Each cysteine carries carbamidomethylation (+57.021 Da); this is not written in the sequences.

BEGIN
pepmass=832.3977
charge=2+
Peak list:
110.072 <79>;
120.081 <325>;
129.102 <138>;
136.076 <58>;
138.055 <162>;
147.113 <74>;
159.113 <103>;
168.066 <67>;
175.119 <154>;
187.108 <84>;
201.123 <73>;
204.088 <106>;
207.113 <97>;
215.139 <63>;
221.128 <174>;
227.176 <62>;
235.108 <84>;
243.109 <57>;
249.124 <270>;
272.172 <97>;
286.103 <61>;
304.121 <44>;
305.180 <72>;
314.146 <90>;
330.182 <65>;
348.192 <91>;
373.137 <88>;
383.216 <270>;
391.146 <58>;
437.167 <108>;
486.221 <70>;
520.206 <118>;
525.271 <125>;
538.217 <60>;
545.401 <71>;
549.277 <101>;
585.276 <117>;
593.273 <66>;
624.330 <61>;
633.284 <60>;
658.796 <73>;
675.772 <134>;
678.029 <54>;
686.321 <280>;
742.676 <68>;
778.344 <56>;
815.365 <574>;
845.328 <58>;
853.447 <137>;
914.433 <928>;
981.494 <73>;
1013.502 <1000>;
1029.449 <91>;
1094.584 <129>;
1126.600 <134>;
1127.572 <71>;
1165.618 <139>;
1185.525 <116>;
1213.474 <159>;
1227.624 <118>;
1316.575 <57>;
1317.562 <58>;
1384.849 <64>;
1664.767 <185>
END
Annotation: [(175.12, "y1"), (383.22, "y3"), (585.28, "y5"), (686.32, "y6"), (815.37, "y7"), (914.43, "y8"), (1013.50, "y9"), (1227.62, "y11"), (235.11, "b2"), (437.17, "b4"), (538.22, "b5"), (520.21, "b5-18"), (633.28, "b6-18"), (207.11, "a2"), (215.14, "int. TI"), (391.15, "int. SSDT"), (110.07, "imm(H)"), (120.08, "imm(F)")]
Suggested sequence: FSSDTIVVETSDHAR
Match confidence: 99%
Backbone bonds with an ion: 10 of 14; Source protein: Major vault protein (Tb927.5.4460, Q57Z03); Residues: 515-529; Neutral mass: 1662.781 Da

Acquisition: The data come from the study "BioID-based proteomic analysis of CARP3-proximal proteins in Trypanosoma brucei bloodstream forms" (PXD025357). Sample: Trypanosoma brucei. Protease for the digest: trypsin. Which instrument? Q Exactive. Fragment m/z values are singly charged equivalents where a charge could be assigned, and as recorded otherwise.